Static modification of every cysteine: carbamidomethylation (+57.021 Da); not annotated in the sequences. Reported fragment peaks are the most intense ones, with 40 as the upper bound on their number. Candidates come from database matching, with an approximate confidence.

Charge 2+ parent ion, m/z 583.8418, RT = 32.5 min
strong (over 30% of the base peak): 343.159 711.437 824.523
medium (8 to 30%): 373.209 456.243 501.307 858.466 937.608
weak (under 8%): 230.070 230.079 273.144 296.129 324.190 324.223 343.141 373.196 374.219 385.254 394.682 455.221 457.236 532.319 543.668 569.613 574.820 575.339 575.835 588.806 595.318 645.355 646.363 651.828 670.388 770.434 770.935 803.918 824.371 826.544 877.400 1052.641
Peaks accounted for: 373.209 = y3 +PEK, 501.307 = y4 +K, 711.437 = y6 +PI, 824.523 = y7 +I, 937.608 = y8 +I, 1052.641 = y9 +D, 230.079 = b2 +ND, 343.159 = b3 +I, 456.243 = b4 +I, 575.339 = parent-NH3 2+, 575.835 = parent-NH3 2+ isotope
Peptide: NDIIPIKPEK (very strong, 99%)
Modifications: none
Elemental formula: C53H91N13O16
Calculated mass: 1165.6707 Da
Error: -1.4 ppm
Intensity explained: 67%
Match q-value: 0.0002
Protein: D-aminoacyl-tRNA deacylase (NEF87_003952, A0ABY6HXT0)
Protein positions: 27-36
Taxon: Candidatus Lokiarchaeum
Precursor neutral mass: 1165.669 Da
Residues whose order the peaks leave open: P5-I6, P8-K10

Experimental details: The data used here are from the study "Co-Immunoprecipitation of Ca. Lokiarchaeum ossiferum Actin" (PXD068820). Species: Candidatus Lokiarchaeum ossiferum. The sample: material: formaldehyde-crosslinked cell lysate; treatment: anti-Lokiactin antibody pull-down; extract: immunoprecipitation, on-bead digest. The digestion used trypsin. The measurements were made on timsTOF HT.